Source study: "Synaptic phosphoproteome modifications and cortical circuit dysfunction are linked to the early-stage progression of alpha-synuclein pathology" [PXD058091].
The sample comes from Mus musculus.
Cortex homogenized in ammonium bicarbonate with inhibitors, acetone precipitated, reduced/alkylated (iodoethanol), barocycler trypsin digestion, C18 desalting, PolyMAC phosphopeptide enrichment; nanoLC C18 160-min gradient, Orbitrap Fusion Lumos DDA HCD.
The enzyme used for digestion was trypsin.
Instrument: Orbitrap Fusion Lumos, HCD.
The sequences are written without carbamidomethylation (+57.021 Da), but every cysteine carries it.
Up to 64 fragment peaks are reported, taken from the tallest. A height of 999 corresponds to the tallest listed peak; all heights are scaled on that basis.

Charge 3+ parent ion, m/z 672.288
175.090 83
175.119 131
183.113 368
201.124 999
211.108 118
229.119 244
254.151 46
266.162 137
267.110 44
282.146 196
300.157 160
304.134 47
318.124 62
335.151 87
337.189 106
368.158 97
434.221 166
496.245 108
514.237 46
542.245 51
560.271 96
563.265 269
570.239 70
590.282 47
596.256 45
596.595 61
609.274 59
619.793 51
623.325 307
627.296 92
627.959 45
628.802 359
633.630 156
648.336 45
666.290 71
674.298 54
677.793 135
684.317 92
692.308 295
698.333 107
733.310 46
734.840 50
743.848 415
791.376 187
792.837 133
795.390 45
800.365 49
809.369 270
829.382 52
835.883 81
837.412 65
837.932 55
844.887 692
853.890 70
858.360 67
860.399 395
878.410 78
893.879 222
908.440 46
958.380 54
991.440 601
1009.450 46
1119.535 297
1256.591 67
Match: EVAMTEHKMS(ph)VEEVCR
Reliability: 0.99
Modified residues: phosphorylation on S10 | Monoisotopic mass: 2013.8359 Da | Intensity explained: 75% | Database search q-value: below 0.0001 | Species: Mus musculus | Precursor neutral mass: 2013.842 Da | Order taken from the database: E1-V2, T5-E6, H7-M9
Labelled peaks:
ion	m/z
a2	201.124
y14-H3PO4^2	844.887
y8-H3PO4	991.440
y12-H3PO4^2	743.848
y7-H3PO4	860.399
y10-H3PO4^2	628.802
y9-H3PO4	1119.535
y5	692.308
y13-H3PO4^2	809.369
y4	563.265
b2	229.119
y14^2	893.879
b3-H2O	282.146
y6	791.376
y3	434.221
b3	300.157
int HK	266.162
y10^2	677.793
y12^2	792.837
y1	175.119
b2-H2O	211.108
int TEH	368.158
y9-H3PO4^2	560.271
y2	335.151
parent-H2O^3	666.290
y10-H3PO4	1256.591
y13^2	858.360
y2-NH3	318.124
y14^3 iso1	596.595
y5-H2O	674.298
y7	958.380
int AMT	304.134
y11-H2O^2	733.310
b8-H2O	908.440
b5-H2O	514.237
y14^3	596.256
int EH	267.110